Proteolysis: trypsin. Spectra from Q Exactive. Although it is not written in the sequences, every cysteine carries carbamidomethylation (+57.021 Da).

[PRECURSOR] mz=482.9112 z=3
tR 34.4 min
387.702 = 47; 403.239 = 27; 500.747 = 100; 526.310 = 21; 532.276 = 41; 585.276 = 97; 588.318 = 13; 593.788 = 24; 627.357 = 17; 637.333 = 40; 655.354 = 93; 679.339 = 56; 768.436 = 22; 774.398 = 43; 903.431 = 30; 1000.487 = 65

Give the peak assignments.
y5 637.33
y6 774.40
y6++ 387.70
y7 903.43
y8 1000.49
y8++ 500.75
y9++ 593.79
y9-NH3++ 585.28

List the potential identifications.
- LFWPEHSEFVR, probability 99%
Looks chimeric with: RAQLGEIFELDR/3 at m/z 482.93, with b5 526.31, y4 532.28, b6 655.35, y5 679.34, b7 768.44